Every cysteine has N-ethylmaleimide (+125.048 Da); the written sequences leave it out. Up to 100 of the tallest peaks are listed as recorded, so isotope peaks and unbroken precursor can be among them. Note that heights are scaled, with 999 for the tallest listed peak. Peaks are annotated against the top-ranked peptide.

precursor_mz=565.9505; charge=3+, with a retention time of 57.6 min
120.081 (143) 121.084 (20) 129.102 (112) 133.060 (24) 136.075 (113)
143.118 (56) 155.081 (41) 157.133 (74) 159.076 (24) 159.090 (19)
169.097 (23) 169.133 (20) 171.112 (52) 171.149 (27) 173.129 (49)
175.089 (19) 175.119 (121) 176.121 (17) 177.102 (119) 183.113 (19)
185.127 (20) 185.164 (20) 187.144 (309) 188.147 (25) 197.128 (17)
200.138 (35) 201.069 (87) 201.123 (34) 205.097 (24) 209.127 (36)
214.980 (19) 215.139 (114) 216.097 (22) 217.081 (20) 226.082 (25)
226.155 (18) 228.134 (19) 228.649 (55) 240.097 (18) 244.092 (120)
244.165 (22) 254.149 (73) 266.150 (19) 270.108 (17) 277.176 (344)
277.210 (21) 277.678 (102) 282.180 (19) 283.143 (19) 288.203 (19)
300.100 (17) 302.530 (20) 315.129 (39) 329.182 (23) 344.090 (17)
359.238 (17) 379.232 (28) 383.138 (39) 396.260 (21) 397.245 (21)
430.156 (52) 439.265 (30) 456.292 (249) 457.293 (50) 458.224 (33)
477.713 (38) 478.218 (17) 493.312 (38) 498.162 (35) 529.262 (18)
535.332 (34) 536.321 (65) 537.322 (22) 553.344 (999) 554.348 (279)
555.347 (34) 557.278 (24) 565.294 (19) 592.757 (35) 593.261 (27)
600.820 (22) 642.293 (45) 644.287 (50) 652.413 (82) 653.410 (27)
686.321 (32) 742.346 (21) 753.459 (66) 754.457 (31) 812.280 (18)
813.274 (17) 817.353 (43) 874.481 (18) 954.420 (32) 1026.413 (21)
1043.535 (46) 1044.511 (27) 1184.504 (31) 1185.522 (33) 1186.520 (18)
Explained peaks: [(175.119, "y1 +R"), (288.203, "y2 +I"), (359.238, "y3 +A"), (456.292, "y4 +P"), (228.649, "y4++"), (553.344, "y5 +P"), (277.176, "y5++"), (652.413, "y6 +V"), (753.459, "y7 +T"), (215.139, "b2 +TL"), (329.182, "b3 +N"), (458.224, "b4 +E"), (529.262, "b5 +A"), (644.287, "b6 +D"), (439.265, "y4-NH3"), (536.321, "y5-NH3"), (197.128, "b2-H2O"), (1026.413, "b9-H2O"), (187.144, "a2"), (157.133, "int AI-CO"), (169.097, "int PA"), (173.129, "int TV-CO"), (183.113, "int TV-H2O"), (185.127, "int AI"), (200.138, "int LN-CO"), (201.123, "int TV"), (216.097, "int NE-CO"), (226.082, "int NE-H2O"), (228.134, "int LN"), (244.092, "int NE"), (266.150, "int PPA"), (282.180, "int PAI"), (300.100, "int CA"), (315.129, "int NEA"), (344.090, "int DC"), (379.232, "int PPAI"), (430.156, "int NEAD"), (176.121, "y1 isotope"), (188.147, "a2 isotope"), (277.678, "y5++ isotope"), (457.293, "y4 isotope"), (537.322, "y5-NH3 isotope"), (554.348, "y5 isotope"), (555.347, "y5 2nd isotope"), (653.410, "y6 isotope"), (754.457, "y7 isotope")]
Interpretation: TLNEADCATVPPAIR
Match probability: 99%
Calculated mass: 1694.8298 Da; Error: -0.1 ppm; Intensity explained: 66%; Backbone bonds with an ion: 12 of 14; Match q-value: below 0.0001; Protein's organism: Rattus norvegicus; Observed mass: 1694.830 Da

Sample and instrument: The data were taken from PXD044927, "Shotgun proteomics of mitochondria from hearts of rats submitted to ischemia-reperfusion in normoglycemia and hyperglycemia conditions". The sample was prepared from Rattus norvegicus. Mitochondria isolated from perfused hearts; proteins briefly run into SDS-PAGE, single band excised, trypsin digested; label-free LC-MS/MS on Q Exactive HF. Enzyme: trypsin. Mass spectrometer used: Q Exactive HF.